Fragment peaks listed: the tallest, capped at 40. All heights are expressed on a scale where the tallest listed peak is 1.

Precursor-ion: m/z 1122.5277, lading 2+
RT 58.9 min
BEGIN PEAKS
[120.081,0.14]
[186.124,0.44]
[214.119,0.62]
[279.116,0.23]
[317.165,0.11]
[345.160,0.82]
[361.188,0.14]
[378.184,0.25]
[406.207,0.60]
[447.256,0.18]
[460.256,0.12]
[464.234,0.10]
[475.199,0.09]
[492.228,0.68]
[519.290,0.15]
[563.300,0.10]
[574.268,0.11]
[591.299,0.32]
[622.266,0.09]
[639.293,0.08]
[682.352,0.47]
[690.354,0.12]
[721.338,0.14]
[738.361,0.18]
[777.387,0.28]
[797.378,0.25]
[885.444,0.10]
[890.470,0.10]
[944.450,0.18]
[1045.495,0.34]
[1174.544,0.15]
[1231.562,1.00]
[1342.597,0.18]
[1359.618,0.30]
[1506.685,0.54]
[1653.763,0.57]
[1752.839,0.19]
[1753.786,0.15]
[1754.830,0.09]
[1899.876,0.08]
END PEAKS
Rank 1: NVMFVFFQGETFDYIGSSR
Confidence: 99%
Elemental formula: C104H146N24O30S
Calculated monoisotopic mass: 2243.0357 Da
Precursor mass error: +2.3 ppm
Source protein: Nicastrin (NCSTN, Q92542)
Precursor neutral mass: 2243.041 Da
Matched peaks:
BEGIN PEAKS
[120.081,0.14] <immonium F>
[186.124,0.44] <a2>
[214.119,0.62] <b2>
[279.116,0.23] <internal-MF>
[317.165,0.11] <a3>
[345.160,0.82] <b3>
[361.188,0.14] <?>
[378.184,0.25] <internal-VMF>
[406.207,0.60] <y4>
[447.256,0.18] <?>
[460.256,0.12] <?>
[464.234,0.10] <a4>
[475.199,0.09] <b4-NH3>
[492.228,0.68] <b4>
[519.290,0.15] <y5>
[563.300,0.10] <a5>
[574.268,0.11] <b5-NH3>
[591.299,0.32] <b5>
[622.266,0.09] <?>
[639.293,0.08] <?>
[682.352,0.47] <y6>
[690.354,0.12] <?>
[721.338,0.14] <b6-NH3>
[738.361,0.18] <b6>
[777.387,0.28] <?>
[797.378,0.25] <y7>
[885.444,0.10] <b7>
[890.470,0.10] <?>
[944.450,0.18] <y8>
[1045.495,0.34] <y9>
[1174.544,0.15] <y10>
[1231.562,1.00] <y11>
[1342.597,0.18] <y12-NH3>
[1359.618,0.30] <y12>
[1506.685,0.54] <y13>
[1653.763,0.57] <y14>
[1752.839,0.19] <y15>
[1753.786,0.15] <?>
[1754.830,0.09] <?>
[1899.876,0.08] <y16>
END PEAKS

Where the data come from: Biological source: Homo sapiens. Digestion protease: trypsin. For these spectra the fragmentation method was HCD.